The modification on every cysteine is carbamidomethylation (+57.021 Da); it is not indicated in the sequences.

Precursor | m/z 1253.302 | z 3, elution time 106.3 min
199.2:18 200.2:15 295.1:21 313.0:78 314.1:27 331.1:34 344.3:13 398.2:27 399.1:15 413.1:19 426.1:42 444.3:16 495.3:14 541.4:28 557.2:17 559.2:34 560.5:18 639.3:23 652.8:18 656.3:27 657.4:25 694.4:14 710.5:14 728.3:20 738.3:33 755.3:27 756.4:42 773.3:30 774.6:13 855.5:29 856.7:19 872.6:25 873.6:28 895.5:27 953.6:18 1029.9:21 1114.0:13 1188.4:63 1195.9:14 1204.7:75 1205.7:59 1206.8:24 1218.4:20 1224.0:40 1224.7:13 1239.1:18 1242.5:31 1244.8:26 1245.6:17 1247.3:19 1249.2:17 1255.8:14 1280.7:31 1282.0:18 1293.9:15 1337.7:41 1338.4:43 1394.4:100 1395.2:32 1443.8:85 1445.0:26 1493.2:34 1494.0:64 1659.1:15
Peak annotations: b2-H2O 199.2; b3-H2O 313.0; b3 331.1; b4 444.3; b5 559.2; y12(2+) 652.8; b6-H2O 656.3; y6 694.4; b7-H2O 755.3; b7 773.3; b8-NH3 855.5; b8-NH3+i 856.7; b8 872.6; b9-H2O 953.6; y18(2+) 1029.9; y21(2+) 1188.4; y22(2+) 1224.0; precursor-H2O(3+) 1247.3; y23(2+) 1280.7; y24(2+) 1337.7; y25(2+) 1394.4; y26(2+) 1443.8; y27(2+) 1493.2
Best match: ESNLDDVVVINLASTERWPDLSVPVLN(deam)SAEAFEK, probability 15%; or ESNLDDVVVIN(deam)LASTERWPDLSVPVLNSAEAFEK, probability 15%
Precursor neutral mass: 3756.884 Da

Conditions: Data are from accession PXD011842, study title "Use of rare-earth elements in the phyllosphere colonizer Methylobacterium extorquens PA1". The sample was obtained from Methylorubrum extorquens PA1. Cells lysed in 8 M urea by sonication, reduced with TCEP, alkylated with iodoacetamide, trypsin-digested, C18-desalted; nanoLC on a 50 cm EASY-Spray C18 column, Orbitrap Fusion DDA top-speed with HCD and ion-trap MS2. Experimental condition: strain: PA1; material: bacterial cells. The proteins were cleaved with trypsin. Instrument: Orbitrap Fusion (fragmentation by HCD). Fragments were measured at unit resolution, so match them within 0.5 m/z.